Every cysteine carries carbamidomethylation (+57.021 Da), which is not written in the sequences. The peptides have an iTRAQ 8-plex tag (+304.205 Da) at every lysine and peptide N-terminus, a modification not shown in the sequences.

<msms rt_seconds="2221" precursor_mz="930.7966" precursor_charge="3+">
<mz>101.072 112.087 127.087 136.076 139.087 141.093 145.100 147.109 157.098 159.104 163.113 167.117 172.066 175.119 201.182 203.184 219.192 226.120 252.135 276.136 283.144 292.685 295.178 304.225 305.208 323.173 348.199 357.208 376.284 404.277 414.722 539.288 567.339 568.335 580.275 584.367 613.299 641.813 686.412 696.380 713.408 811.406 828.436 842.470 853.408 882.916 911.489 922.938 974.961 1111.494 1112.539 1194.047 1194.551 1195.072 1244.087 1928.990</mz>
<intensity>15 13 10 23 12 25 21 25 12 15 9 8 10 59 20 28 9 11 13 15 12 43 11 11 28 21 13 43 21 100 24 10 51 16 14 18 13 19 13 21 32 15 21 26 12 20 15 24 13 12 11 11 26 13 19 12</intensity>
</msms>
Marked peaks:
| m/z | ion |
|---|---|
| 404.277 | b1 |
| 175.119 | y1 |
| 567.339 | b2 |
| 357.208 | y6(2+) |
| 292.685 | y5(2+) |
| 713.408 | y6 |
| 1194.551 | y24(2+)+i |
| 842.470 | b4 |
| 922.938 | y20-NH3(2+) |
| 414.722 | y7(2+) |
| 136.076 | imm Y |
| 323.173 | PPGA internal |
| 376.284 | a1 |
| 828.436 | y7 |
| 696.380 | y6-NH3 |
| 882.916 | y19(2+) |
| 641.813 | y13(2+) |
| 584.367 | y5 |
| 911.489 | b5-H2O |
| 276.136 | FQ internal |
| 101.072 | imm Q |
| 811.406 | y7-NH3 |
| 348.199 | y6-H2O(2+) |
| 613.299 | y12(2+) |
| 252.135 | PPG internal |
| 112.087 | imm R-NH3 |
| 974.961 | y21(2+) |
| 686.412 | a3 |
| 1111.494 | y11-NH3 |
| 1112.539 | y23(2+) |
| 226.120 | PGA internal |
| 1194.047 | y24(2+) |
What it could be:
#1 VYFQSPPGAAGEGPGGADDEGPVRR, fairly high, 90%
PTMs: only the fixed ones | Molecular formula: C114[13C]7H184N35[15N]O40 | Theoretical neutral mass: 2789.3676 Da | Precursor error: +0.1 ppm | Share of listed intensity explained: 68% | Precursor neutral mass: 2789.368 Da | Order taken from the database: F3-Q4, S5-P6, P7-E12, P14-D18, G21-R24

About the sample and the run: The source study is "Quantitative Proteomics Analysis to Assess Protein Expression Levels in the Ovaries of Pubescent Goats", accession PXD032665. The sample derives from Capra hircus. The sample: strain: Anhui white goat; material: ovary; itraq mix: prepubertal and pubertal ovaries. enzyme=trypsin. Run on Q Exactive HF.